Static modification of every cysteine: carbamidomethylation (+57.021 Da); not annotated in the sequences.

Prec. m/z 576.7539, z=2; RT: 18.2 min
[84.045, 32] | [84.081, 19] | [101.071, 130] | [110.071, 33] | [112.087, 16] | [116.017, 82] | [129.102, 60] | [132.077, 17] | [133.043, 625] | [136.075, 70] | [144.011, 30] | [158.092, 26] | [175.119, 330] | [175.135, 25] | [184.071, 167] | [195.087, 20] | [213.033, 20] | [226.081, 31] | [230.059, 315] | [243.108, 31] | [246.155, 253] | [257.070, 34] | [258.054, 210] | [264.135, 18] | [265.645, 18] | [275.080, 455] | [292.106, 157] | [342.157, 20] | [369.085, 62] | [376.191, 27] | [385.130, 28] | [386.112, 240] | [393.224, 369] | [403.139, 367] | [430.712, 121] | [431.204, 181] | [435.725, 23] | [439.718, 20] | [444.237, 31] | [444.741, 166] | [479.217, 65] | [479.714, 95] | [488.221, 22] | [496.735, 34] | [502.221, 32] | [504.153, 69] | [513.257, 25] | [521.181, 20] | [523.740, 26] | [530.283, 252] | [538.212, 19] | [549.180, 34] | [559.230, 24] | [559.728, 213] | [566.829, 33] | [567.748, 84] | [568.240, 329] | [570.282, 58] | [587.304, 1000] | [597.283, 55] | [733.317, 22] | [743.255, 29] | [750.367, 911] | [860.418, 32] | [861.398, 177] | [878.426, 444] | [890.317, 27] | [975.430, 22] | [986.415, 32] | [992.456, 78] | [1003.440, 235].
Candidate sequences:
1. CNQYGHFAR: 0.99
PTMs: only the fixed ones
Elemental formula: C49H69N17O14S
Theoretical neutral mass: 1151.4931 Da
Share of listed intensity explained: 74%
Cleavages seen: 8 of 8
From protein: CCHC-type domain-containing protein (100114151, A0A7M7HBL7)
Position in protein: 49-57
Organism: Nasonia vitripennis
Observed mass: 1151.493 Da
Order taken from the database: none
Matched peaks:
175.119  y1
246.155  y2
393.224  y3
530.283  y4
265.645  y4 2+
587.304  y5
750.367  y6
878.426  y7
439.718  y7 2+
496.735  y8 2+
275.080  b2
403.139  b3
158.092  y1-NH3
513.257  y4-NH3
570.282  y5-NH3
861.398  y7-NH3
431.204  y7-NH3 2+
488.221  y8-NH3 2+
257.070  b2-H2O
258.054  b2-NH3
385.130  b3-H2O
386.112  b3-NH3
549.180  b4-NH3
743.255  b6-NH3
890.317  b7-NH3
133.043  a1
567.748  precursor-H2O 2+
568.240  precursor-NH3 2+
195.087  internal GH
243.108  internal NQ
342.157  internal GHF
84.045  imm. Q-NH3
101.071  imm. Q
110.071  imm. H
112.087  imm. R-NH3
136.075  imm. Y

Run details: Sample organism: Nasonia vitripennis. Enzyme used for proteolysis: trypsin. The instrument used was Q Exactive HF.